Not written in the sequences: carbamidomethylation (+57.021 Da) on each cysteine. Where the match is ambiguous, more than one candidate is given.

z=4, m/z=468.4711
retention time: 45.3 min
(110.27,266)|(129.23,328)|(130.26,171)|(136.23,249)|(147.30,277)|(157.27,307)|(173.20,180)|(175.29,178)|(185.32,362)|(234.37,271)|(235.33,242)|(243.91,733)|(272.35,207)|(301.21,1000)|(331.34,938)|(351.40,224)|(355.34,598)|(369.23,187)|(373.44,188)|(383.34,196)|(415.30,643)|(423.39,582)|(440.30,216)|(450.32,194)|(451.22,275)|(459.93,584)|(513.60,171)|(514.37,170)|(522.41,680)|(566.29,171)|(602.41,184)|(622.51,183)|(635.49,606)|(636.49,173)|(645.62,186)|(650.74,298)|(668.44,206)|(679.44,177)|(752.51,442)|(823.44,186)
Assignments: {"y1": 147.30, "y2": 234.37, "y3": 331.34, "y6": 602.41, "y11++": 622.51, "y13++": 679.44, "b2": 301.21, "b3": 415.30, "b8++": 423.39, "b11++": 635.49, "y1-H2O": 129.23, "b7-NH3": 668.44, "imm H": 110.27, "imm Y": 136.23}
Best match: YHNVGGGCTHWGTIPSK, probability 99%
Modifications: only the fixed ones
Formula: C82H119N25O24S
Share of listed intensity explained: 44%
Bonds covered: 9 of 16
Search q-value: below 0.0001
Neutral mass: 1869.855 Da
Residues the ladder does not order: Y1-H2, G7-C8, T9-W11, G12-I14

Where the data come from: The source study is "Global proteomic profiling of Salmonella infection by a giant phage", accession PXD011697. The sample: organism: Salmonella enterica serovar Typhimurium; material: cells; medium: M9CA medium with glucose. The protease here was trypsin. Which instrument? Orbitrap Fusion Lumos. Low-resolution MS/MS; allow 0.5 m/z on fragment masses.